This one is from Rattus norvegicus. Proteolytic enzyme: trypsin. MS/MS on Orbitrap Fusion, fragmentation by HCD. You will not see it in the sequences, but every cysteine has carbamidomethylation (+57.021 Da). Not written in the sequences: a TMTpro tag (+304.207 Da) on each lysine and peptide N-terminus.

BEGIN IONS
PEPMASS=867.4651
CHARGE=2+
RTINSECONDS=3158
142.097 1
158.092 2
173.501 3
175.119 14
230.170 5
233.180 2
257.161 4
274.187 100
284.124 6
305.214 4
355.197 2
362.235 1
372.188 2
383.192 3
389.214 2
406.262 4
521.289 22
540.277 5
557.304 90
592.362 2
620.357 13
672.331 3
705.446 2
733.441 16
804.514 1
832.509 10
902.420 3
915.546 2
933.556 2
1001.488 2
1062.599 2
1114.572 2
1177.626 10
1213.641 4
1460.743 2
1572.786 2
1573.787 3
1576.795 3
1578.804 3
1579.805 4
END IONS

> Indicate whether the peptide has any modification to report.
No, nothing to report.

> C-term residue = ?
That is arginine (R).

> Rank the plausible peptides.
TDVLVTEDPADVR 0.99

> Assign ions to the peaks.
175.119 y1
274.187 y2
389.214 y3
557.304 y5
672.331 y6
902.420 y8
1001.488 y9
1114.572 y10
1213.641 y11
406.262 b1
521.289 b2
620.357 b3
733.441 b4
832.509 b5
933.556 b6
1062.599 b7
1177.626 b8
1460.743 b11
158.092 y1-NH3
257.161 y2-NH3
372.188 y3-NH3
540.277 y5-NH3
915.546 b6-H2O
592.362 a3
705.446 a4
804.514 a5
284.124 int(DPA)
383.192 int(PADV)
305.214 tag ion

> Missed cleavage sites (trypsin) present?
No.